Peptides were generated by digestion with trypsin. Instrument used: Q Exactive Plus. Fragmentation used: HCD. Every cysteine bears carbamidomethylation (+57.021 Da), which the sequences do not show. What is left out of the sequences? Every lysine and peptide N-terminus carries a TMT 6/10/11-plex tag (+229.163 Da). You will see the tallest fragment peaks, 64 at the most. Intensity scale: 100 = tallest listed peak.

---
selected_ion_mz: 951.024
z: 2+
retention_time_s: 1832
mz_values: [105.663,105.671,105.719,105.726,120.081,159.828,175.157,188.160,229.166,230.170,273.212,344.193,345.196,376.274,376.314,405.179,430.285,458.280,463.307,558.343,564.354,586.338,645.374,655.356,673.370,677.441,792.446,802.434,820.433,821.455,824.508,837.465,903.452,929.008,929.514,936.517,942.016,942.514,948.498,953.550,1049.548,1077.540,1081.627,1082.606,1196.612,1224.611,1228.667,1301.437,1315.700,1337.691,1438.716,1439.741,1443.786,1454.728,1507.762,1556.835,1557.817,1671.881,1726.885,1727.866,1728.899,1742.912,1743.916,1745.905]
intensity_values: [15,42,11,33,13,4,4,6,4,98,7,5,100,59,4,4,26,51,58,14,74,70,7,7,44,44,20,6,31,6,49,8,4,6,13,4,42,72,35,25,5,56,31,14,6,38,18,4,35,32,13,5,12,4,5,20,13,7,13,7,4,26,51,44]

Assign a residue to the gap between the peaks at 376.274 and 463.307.
The gap comes to 87.033. The residue that fits is serine (S), residue mass 87.032.

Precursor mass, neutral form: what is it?
Neutral mass = 2 × (m/z − 1.00728) = 1900.033 Da.

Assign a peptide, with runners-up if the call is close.
* DLQSFQEFLTSK	very strong, 99%

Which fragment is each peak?
- 345.20: b1+
- 230.17: intact tag
- 564.35: y3+
- 942.51: p-NH3++
- 586.34: b3+
- 376.27: y1+
- 463.31: y2+
- 1077.54: b7+
- 458.28: b2+
- 824.51: y5+
- 673.37: b4+
- 677.44: y4+
- 942.02: p-H2O++
- 1224.61: b8+
- 948.50: b6+
- 1315.70: y9+
- 1337.69: b9+
- 820.43: b5+
- 430.29: a2+
- 953.55: y6+
- 792.45: a5+
- 1556.84: y11+
- 1228.67: y8+
- 558.34: a3+
- 120.08: imm(F)
- 645.37: a4+
- 655.36: b4-H2O+
- 802.43: b5-H2O+
- 1196.61: a8+
- 1049.55: a7+
- 1507.76: b11-H2O+
- 405.18: internal FQE
- 936.52: y6-NH3+

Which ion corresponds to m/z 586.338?
The peak at m/z 586.338 is the ion b3+, which here means the first 3 residues (DLQ), charge 1+.

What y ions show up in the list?
y1, y2, y3, y4, y5, y6, y8, y9 and y11.

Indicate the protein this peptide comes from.
AsnC family transcriptional regulator (putR, A0A222EWA1), residues 115 to 126.

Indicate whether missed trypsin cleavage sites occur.
Zero.